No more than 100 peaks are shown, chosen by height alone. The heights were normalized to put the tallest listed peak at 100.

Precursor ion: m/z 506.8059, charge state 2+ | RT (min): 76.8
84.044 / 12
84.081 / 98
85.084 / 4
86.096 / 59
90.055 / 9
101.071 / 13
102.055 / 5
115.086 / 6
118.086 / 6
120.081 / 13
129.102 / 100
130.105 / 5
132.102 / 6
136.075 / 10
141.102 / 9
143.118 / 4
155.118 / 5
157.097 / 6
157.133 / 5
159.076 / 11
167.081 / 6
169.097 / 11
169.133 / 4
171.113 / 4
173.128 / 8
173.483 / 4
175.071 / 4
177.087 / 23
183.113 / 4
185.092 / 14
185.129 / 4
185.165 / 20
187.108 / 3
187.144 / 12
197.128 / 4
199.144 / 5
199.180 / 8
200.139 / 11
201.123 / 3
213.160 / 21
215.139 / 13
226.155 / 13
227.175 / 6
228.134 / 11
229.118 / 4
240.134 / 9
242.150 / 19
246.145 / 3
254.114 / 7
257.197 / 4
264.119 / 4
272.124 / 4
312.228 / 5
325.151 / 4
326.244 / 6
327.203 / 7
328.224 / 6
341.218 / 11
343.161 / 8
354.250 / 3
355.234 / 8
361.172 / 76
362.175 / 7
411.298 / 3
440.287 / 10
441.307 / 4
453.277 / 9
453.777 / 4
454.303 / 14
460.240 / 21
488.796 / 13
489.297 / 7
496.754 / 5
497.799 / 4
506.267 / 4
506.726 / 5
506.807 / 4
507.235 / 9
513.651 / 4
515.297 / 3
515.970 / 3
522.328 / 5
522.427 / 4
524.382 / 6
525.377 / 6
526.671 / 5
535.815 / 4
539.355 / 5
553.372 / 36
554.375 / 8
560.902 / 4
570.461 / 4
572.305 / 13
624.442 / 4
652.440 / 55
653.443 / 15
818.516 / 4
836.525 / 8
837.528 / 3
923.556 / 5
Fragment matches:
| m/z | ion |
|---|---|
| 90.055 | y1 +A |
| 177.087 | y2 +S |
| 264.119 | y3 +S |
| 361.172 | y4 +P |
| 460.240 | y5 +V |
| 213.160 | b2 +VL |
| 326.244 | b3 +L |
| 454.303 | b4 +Q |
| 553.372 | b5 +V |
| 652.440 | b6 +V |
| 836.525 | b8 +PS |
| 923.556 | b9 +S |
| 159.076 | y2-H2O |
| 343.161 | y4-H2O |
| 818.516 | b8-H2O |
| 185.165 | a2 |
| 525.377 | a5 |
| 624.442 | a6 |
| 497.799 | prec-H2O^2+ |
| 506.807 | prec^2+ |
| 254.114 | int PSS-H2O |
| 272.124 | int PSS |
| 327.203 | int QVV |
| 341.218 | int LQV |
| 355.234 | int LLQ |
| 440.287 | int LQVV |
| 84.044 | imm(Q-NH3) |
| 86.096 | imm(L/I) |
| 101.071 | imm(Q) |
| 362.175 | y4 iso1 |
| 554.375 | b5 iso1 |
| 653.443 | b6 iso1 |
| 837.528 | b8 iso1 |
Hits: {"VLLQVVPSSA": "high, 99%"}
Formula: C46H81N11O14; Backbone bonds with an ion: 8 of 9; Protein match: Tumor necrosis factor receptor superfamily member 10A (TNFRSF10A, O00220); Residues: 99-108; Precursor neutral mass: 1011.597 Da; Stretches of unproven order: V1-L2

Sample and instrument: The sample material stems from Homo sapiens. The sample: run type: fraction series; strain: SK-N-MC expressing HLA-A*02:01; material: cells; health: Ewing sarcoma; treatment: interferon gamma; dose: 100 IU/mL; time: 24 h; extract: HLA class I peptides (bb7.2 immunoprecipitation); fraction: 10. Enzyme field: none; sample not digested. Spectra from Orbitrap Fusion, fragmentation method HCD.